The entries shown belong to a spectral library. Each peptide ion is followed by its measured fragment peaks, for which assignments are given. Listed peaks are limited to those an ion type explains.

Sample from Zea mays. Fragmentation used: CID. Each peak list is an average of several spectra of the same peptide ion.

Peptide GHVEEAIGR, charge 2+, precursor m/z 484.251
(195.085,6.77) [b2] (294.151,4.47) [b3]
(330.125,1.55) [int(EEA)] (345.219,4.15) [y3]
(416.254,10.38) [y4] (423.191,5.03) [b4]
(455.734,16.80) [y8++] (475.240,2.75) [precursor-H2O++]
(527.284,3.78) [y5-H2O] (545.297,33.15) [y5]
(552.232,3.38) [b5] (623.268,4.23) [b6]
(656.325,10.06) [y6-H2O] (657.316,4.67) [y6-NH3]
(674.337,74.90) [y6] (755.394,3.46) [y7-H2O]
(756.377,3.27) [y7-NH3] (773.403,100.00) [y7]
Assignment confidence: firm, 99%

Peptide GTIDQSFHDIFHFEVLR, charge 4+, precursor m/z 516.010
(370.248,10.70) [y3-NH3] (387.269,12.78) [y3]
(487.186,18.24) [int(SFHD)] (487.246,11.78) [y11+++]
(498.230,13.46) [b5-NH3] (498.299,10.97) [y4-H2O]
(584.250,11.17) [b6-H2O] (634.978,12.25) [y15+++]
(656.843,19.25) [y10++] (657.336,27.73) [y10++ isotope]
(663.370,100.00) [y5] (730.360,21.53) [y11++]
(730.872,14.33) [y11++ isotope] (773.882,13.46) [y12++]
(800.432,50.54) [y6] (801.422,14.67) [y6 isotope]
(837.914,13.39) [b14++] (895.436,14.54) [y14++]
(947.484,16.02) [y7] (948.503,16.76) [y7 isotope]
(1060.589,9.96) [y8] (1175.599,16.89) [y9]
Assignment confidence: firm, 99%

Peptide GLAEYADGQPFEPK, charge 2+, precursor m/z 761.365
(242.143,20.31) [b3] (244.160,16.29) [y2]
(371.183,16.07) [b4] (373.202,12.35) [y3]
(506.252,11.95) [a5] (534.247,16.42) [b5]
(576.262,15.58) [y10++] (605.282,14.90) [b6]
(617.318,100.00) [y5] (676.298,10.08) [y12++]
(720.309,14.45) [b7] (802.396,41.53) [y7]
(905.383,45.19) [b9] (917.418,51.07) [y8]
(988.457,83.29) [y9] (1151.524,34.33) [y10]
(1278.547,3.92) [b12] (1280.573,15.29) [y11]
Assignment confidence: firm, 99%

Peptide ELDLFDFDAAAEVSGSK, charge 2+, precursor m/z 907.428
(340.147,27.76) [b3-H2O] (358.154,86.17) [b3]
(378.191,32.74) [y4] (443.245,23.95) [a4]
(453.226,28.09) [b4-H2O] (471.238,68.47) [b4]
(477.256,23.17) [y5] (590.307,38.06) [a5]
(600.289,51.19) [b5-H2O] (618.301,76.47) [b5]
(677.336,56.95) [y7] (733.326,47.23) [b6]
(748.375,89.19) [y8] (819.411,70.89) [y9]
(880.396,37.36) [b7] (898.917,45.37) [precursor-NH3++]
(934.433,83.71) [y10] (1081.508,62.57) [y11]
(1196.530,100.00) [y12] (1343.591,32.08) [y13]
Assignment confidence: firm, 99%